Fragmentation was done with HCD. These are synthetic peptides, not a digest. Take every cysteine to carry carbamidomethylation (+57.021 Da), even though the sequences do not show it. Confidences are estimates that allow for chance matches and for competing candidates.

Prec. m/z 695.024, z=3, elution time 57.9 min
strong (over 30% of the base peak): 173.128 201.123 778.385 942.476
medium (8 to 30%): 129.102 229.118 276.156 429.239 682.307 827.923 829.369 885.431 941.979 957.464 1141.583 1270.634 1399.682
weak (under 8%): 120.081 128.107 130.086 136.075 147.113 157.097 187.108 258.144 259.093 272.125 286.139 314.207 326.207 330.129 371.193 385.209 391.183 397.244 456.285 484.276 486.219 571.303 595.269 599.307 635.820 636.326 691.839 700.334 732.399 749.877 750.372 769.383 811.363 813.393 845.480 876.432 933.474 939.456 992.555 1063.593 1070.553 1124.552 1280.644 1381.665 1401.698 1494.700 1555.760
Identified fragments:
147.113: y(1) +K
276.156: y(2) +E
391.183: y(3) +D
595.269: y(5) +GF
682.307: y(6) +S
829.369: y(7) +F
957.464: y(8) +K
1070.553: y(9) +I
1141.583: y(10) +A
571.303: y(10)++
1270.634: y(11) +E
635.820: y(11)++
1399.682: y(12) +E
700.334: y(12)++
749.877: y(13)++ +V
1555.760: y(14) +G
778.385: y(14)++
827.923: y(15)++ +V
885.431: y(16)++ +D
941.979: y(17)++ +L
201.123: b(2) +SI
314.207: b(3) +L
429.239: b(4) +D
942.476: b(9)
129.102: y(1)-H2O
130.086: y(1)-NH3
258.144: y(2)-H2O
811.363: y(7)-H2O
939.456: y(8)-H2O
1124.552: y(10)-NH3
1381.665: y(12)-H2O
691.839: y(12)-NH3++
769.383: y(14)-H2O++
876.432: y(16)-H2O++
933.474: y(17)-NH3++
173.128: a(2)
157.097: internal-VG
229.118: internal-LD
259.093: internal-EE
272.125: internal-DVG
286.139: internal-GVE
330.129: internal-EEA
371.193: internal-DVGV
385.209: internal-LDVG
120.081: immonium F
636.326: y(11)++ isotope
750.372: y(13)++ isotope
Candidate peptides: {"SILDVGVEEAIKFSGFDEK": "99%"}
Theoretical neutral mass: 2082.0521 Da | Measured neutral mass: 2082.050 Da | Order taken from the database: S1-I2, G15-F16